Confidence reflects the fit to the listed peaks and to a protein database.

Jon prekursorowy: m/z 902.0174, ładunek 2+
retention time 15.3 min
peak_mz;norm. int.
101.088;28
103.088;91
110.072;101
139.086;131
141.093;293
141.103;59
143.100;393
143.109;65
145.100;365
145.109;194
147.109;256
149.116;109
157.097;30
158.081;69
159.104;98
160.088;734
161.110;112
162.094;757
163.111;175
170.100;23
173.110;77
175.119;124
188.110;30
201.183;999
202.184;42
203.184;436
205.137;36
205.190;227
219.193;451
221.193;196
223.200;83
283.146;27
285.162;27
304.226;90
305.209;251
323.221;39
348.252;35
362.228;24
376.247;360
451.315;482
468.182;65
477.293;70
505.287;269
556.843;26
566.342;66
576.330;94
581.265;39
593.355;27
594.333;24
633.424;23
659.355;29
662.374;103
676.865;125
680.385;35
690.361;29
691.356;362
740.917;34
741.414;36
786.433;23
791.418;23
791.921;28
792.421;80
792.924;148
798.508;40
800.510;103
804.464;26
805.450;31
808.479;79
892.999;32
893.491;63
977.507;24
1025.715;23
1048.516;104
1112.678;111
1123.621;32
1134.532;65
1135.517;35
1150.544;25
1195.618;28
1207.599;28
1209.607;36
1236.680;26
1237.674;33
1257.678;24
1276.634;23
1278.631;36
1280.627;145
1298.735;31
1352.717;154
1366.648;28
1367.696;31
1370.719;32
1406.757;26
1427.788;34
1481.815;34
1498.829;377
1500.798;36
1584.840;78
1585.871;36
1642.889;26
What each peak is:
451.315: y1
691.356: b4
376.247: b1
505.287: b2
305.209: intact tag
1352.717: b7
676.865: b7^2
1112.678: y4
662.374: y3-18
576.330: b3
477.293: a2
566.342: y2
893.491: prec-17^2
680.385: y3
348.252: a1
1427.788: y7
1237.674: b6
892.999: prec-18^2
1298.735: y6
556.843: y4^2
Best hit: [iTRAQ8plex]-AEADK[iTRAQ8plex]NDK[iTRAQ8plex] 0.99
Formula: C56[13C]21H131N20[15N]3O25
Theoretical neutral mass: 1802.0302 Da
Error: -5.5 ppm
Matched intensity: 23%
Backbone bonds with an ion: 7 of 7
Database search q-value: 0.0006
Precursor neutral mass: 1802.020 Da
Residues the ladder does not order: none

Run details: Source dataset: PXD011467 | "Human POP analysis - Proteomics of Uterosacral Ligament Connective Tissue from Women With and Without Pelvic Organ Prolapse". The sample is from Homo sapiens. Conditions of this sample: material: uterosacral ligament connective tissue. Proteolysis: trypsin. The experiment used Q Exactive as its mass spectrometer.